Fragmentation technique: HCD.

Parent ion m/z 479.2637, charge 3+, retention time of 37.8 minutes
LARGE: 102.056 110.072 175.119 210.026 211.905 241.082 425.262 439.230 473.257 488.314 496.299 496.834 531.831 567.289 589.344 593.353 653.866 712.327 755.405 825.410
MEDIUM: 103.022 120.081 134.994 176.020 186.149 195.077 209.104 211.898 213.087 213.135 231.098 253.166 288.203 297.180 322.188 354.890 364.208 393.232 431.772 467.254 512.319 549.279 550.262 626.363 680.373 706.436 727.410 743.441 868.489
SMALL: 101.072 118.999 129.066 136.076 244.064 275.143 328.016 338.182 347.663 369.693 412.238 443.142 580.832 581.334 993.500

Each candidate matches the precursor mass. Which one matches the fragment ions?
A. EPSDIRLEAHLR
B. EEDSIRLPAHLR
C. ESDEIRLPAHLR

The peptide is EEDSIRLPAHLR (B). b and y ion matches: 6 for A, 13 for B and 11 for C.

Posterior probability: 99%
Marked peaks:
mz,ion
175.119,y1
288.203,y2
425.262,y3
213.135,y3²⁺
496.299,y4
593.353,y5
297.180,y5²⁺
706.436,y6
431.772,y7²⁺
488.314,y8²⁺
531.831,y9²⁺
354.890,y9³⁺
589.344,y10²⁺
393.232,y10³⁺
653.866,y11²⁺
580.832,y10-NH3²⁺
241.082,b2-H2O
443.142,b4-H2O
712.327,b6-H2O
825.410,b7-H2O
993.500,b9-H2O
102.056,a1
231.098,a2
473.257,prec-H2O³⁺
209.104,internal-AH
322.188,internal-AHL
110.072,immonium H
581.334,y10-NH3²⁺+i